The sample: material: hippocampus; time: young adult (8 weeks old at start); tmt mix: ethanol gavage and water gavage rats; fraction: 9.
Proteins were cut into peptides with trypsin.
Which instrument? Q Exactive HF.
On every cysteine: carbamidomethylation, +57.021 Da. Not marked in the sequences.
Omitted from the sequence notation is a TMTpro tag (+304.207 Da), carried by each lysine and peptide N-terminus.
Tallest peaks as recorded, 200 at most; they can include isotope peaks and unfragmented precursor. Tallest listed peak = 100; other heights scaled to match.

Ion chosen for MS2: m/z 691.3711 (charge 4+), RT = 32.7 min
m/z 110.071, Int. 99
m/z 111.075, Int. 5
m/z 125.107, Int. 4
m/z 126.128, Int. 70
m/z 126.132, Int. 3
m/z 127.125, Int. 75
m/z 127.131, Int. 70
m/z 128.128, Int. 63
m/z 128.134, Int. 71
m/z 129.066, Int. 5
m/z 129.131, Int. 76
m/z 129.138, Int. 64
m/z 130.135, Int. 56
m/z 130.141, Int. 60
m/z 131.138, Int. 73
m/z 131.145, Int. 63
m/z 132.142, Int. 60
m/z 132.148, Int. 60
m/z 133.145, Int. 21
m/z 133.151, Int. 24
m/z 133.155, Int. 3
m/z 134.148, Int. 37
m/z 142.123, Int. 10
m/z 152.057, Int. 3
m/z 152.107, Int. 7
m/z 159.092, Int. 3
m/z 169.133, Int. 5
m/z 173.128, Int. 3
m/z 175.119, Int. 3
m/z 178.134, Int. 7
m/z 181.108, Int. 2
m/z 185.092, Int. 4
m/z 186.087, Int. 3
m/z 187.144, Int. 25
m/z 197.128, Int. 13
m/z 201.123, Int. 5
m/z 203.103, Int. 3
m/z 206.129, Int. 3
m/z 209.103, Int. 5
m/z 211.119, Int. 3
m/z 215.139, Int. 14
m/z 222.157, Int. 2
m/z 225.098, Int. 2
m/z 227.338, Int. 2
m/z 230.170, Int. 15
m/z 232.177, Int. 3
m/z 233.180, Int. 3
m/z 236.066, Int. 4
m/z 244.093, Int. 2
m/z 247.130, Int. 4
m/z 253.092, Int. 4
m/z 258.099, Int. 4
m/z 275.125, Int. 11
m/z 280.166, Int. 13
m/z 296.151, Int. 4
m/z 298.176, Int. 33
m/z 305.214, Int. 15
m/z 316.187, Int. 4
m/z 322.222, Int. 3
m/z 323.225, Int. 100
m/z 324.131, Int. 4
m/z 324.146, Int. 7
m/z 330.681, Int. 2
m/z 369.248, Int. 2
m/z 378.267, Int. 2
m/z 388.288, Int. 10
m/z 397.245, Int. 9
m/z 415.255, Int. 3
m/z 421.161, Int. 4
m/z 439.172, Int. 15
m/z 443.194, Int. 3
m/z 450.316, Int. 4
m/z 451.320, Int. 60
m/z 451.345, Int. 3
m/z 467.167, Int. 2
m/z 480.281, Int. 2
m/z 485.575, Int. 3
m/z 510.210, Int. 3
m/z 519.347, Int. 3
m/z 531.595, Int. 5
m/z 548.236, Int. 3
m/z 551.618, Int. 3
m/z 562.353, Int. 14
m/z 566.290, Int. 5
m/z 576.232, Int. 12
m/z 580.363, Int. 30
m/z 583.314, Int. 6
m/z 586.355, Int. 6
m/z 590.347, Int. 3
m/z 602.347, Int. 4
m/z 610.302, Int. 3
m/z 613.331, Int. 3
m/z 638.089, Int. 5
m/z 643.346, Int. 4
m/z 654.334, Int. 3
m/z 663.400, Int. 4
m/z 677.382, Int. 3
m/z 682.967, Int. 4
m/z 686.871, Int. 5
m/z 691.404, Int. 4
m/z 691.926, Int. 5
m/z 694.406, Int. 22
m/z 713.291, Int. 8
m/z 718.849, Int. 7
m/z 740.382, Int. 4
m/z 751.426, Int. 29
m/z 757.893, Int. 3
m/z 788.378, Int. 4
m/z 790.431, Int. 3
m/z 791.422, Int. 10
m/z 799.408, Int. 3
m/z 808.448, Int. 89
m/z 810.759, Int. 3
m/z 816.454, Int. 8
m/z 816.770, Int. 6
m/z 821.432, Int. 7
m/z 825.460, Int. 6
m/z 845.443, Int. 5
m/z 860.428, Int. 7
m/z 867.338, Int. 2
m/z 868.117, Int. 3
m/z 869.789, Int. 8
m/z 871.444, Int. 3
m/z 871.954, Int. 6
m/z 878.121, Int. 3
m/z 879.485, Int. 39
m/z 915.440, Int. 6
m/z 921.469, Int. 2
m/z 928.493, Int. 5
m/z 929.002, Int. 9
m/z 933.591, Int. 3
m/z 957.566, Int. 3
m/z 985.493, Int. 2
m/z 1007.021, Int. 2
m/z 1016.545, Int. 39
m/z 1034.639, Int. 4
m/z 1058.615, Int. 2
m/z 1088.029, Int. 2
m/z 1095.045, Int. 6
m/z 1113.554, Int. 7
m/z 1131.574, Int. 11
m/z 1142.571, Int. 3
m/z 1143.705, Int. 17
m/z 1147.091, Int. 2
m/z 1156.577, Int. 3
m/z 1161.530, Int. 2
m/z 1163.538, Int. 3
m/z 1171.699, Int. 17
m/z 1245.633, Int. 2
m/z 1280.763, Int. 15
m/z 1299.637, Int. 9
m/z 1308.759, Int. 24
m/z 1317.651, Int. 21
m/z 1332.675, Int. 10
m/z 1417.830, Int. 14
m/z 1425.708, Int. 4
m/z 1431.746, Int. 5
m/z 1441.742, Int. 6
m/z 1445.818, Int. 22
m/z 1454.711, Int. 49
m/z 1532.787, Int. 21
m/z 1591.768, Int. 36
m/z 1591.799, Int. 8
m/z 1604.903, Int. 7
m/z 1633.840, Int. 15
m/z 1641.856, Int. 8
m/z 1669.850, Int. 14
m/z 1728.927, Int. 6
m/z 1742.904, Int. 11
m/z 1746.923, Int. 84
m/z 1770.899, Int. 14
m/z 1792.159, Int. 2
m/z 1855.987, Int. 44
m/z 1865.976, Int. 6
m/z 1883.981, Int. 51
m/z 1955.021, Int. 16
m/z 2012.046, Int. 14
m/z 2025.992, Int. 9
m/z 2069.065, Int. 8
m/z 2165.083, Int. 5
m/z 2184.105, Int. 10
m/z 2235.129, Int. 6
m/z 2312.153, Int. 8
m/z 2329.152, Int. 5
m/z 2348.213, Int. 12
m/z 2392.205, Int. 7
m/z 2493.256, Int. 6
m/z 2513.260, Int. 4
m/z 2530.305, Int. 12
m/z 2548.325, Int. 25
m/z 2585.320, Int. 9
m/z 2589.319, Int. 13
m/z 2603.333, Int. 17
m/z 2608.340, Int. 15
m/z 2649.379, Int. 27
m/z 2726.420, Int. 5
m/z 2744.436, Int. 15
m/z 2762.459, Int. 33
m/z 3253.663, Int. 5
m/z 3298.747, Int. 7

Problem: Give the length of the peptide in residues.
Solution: It has 19 residues.

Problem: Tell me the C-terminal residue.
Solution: It is lysine (K).

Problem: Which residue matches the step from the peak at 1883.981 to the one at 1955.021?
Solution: Subtraction gives 71.040, which matches the residue mass of alanine (A) (71.037).

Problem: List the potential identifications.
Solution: LTTVLTTHHHWDHAGGNEK
Chance of being right: 0.99

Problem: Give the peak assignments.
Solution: 110.071 [immonium H] | 111.075 [immonium H 13C] | 126.128 [tag reporter] | 126.132 [tag reporter] | 127.125 [tag reporter] | 127.131 [tag reporter] | 128.128 [tag reporter] | 128.134 [tag reporter] | 129.066 [int(AG)] | 129.131 [tag reporter] | 129.138 [tag reporter] | 130.135 [tag reporter] | 130.141 [tag reporter] | 131.138 [tag reporter] | 131.145 [tag reporter] | 132.142 [tag reporter] | 132.148 [tag reporter] | 133.145 [tag reporter] | 133.151 [tag reporter] | 133.155 [tag reporter] | 134.148 [tag reporter] | 159.092 [immonium W] | 173.128 [int(TV-CO)] | 181.108 [int(HA-CO)] | 185.092 [int(TT-H2O)] | 186.087 [int(AGG)] | 187.144 [int(LT-CO)] | 197.128 [int(LT-H2O)] | 201.123 [int(TV)] | 203.103 [int(TT)] | 209.103 [int(HA)] | 215.139 [int(LT)] | 225.098 [int(DH-CO)] | 244.093 [int(NE)] | 247.130 [int(HH-CO)] | 253.092 [int(DH)] | 275.125 [int(HH)] | 296.151 [int(HW-CO)] | 298.176 [int(LTT-H2O)] | 305.214 [intact tag] | 316.187 [int(LTT)] | 324.131 [int(DHA)] | 324.146 [int(HW)] | 415.255 [int(TTVL)] | 439.172 [int(HWD)] | 451.320 [y1] | 485.575 [y10 3+] | 510.210 [int(WDHA)] | 519.347 [b2] | 562.353 [y2-H2O] | 566.290 [y8 2+] | 576.232 [int(HHWD)] | 580.363 [y2] | 586.355 [b8 2+] | 677.382 [y3-NH3] | 686.871 [parent-H2O 4+] | 694.406 [y3] | 718.849 [y10-H2O 2+] | 751.426 [y4] | 790.431 [y5-H2O] | 791.422 [y5-NH3] | 808.448 [y5] | 816.454 [b11 2+] | 879.485 [y6] | 915.440 [y13 2+] | 933.591 [b6] | 1016.545 [y7] | 1034.639 [b7] | 1113.554 [y8-H2O] | 1131.574 [y8] | 1143.705 [a8] | 1156.577 [b18 2+] | 1171.699 [b8] | 1280.763 [a9] | 1299.637 [y9-H2O] | 1308.759 [b9] | 1317.651 [y9] | 1417.830 [a10] | 1445.818 [b10] | 1454.711 [y10] | 1591.768 [y11] | 1728.927 [b12-H2O] | 1746.923 [b12] | 1855.987 [a13] | 1865.976 [b13-H2O] | 1883.981 [b13] | 1955.021 [b14] | 2012.046 [b15] | 2025.992 [y15-H2O] | 2069.065 [b16] | 2165.083 [b17-H2O] | 2312.153 [b18] | 2762.459 [parent]

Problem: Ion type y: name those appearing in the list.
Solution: y1, y2, y3, y4, y5, y6, y7, y8, y9, y10, y11 and y13.

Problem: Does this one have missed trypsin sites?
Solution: No.